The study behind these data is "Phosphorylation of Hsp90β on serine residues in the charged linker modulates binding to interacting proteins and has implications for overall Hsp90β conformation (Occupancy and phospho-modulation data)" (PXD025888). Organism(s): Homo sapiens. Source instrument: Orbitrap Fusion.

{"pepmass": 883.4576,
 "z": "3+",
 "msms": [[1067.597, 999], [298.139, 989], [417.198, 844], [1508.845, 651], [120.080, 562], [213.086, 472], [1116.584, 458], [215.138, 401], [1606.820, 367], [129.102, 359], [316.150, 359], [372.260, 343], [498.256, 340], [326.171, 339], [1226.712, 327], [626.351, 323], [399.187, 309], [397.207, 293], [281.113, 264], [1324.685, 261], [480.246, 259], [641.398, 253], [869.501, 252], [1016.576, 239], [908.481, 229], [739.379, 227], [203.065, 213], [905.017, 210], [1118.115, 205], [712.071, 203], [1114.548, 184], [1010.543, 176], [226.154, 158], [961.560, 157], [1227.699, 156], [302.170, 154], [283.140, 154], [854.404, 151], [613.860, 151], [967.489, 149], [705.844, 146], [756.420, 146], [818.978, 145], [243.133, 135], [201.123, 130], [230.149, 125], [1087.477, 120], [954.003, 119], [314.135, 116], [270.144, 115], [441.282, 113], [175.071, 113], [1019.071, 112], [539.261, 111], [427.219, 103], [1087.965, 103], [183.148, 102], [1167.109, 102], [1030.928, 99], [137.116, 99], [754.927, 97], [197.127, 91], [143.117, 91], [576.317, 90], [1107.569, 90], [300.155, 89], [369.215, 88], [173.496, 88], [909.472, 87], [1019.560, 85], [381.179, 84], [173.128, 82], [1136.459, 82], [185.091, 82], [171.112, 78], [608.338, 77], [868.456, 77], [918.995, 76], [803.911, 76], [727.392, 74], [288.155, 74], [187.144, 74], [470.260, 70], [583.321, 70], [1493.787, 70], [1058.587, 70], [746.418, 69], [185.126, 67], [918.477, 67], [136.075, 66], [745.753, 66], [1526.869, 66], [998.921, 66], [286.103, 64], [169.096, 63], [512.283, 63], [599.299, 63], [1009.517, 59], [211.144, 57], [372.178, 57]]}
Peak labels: y3 +PKK 372.260; y4 +S[Phospho] 539.261; y6 +SI 739.379; y7 +D 854.404; y8 +L 967.489; y9 +F 1114.548; y14 1606.820; y14++ 803.911; y16++ +TK 918.477; y17++ +A 954.003; y18++ +I 1010.543; y20++ +PD 1116.584; y21++ +T 1167.109; b2 +DS 203.065; b3 +I 316.150; b4 +T 417.198; b13 1324.685; y1-H2O 129.102; y4-H3PO4 441.282; y6-H3PO4 641.398; y7-H3PO4 756.420; y8-H3PO4 869.501; y9-H3PO4 1016.576; y11-H3PO4 1226.712; y11-H3PO4++ 613.860; y14-H3PO4 1508.845; y14-H3PO4++ 754.927; y15-H3PO4++ 818.978; y16-H2O++ 909.472; y17-H3PO4++ 905.017; y18-H3PO4++ 961.560; y19-H3PO4++ 1019.071; y20-H3PO4++ 1067.597; y20-H2O++ 1107.569; y21-H3PO4++ 1118.115; b3-H2O 298.139; b4-H2O 399.187; a2 175.071; a3 288.155; internal-SI-CO 173.128; internal-PL-CO 183.148; internal-PD-CO 185.091; internal-IA 185.126; internal-IT-CO 187.144; internal-IT-H2O 197.127; internal-SI 201.123; internal-PL 211.144; internal-PD 213.086; internal-IT 215.138; internal-KP 226.154; internal-TK 230.149; internal-PGQ 283.140; internal-DIA 300.155; internal-SIT 302.170; internal-TPD 314.135; internal-PDI 326.171; internal-PDIA 397.207; internal-ITPD 427.219; internal-PDIAT 498.256; internal-PDIATK 626.351; imm(F) 120.080; y19-H3PO4++ isotope 1019.560; y11-H3PO4 isotope 1227.699
Likeliest peptide: DSITPDIATKPGQPLFLDSIS[Phospho]PKK
P(correct): 0.98
Alternatives: none
Monoisotopic mass: 2647.3510 Da
Intensity explained: 80%
Bond coverage: 14 of 23
Species: Homo sapiens
Order taken from the database: D1-S2, P5-D6, T9-K10, P11-Q13, P14-L15, S19-I20, P22-K24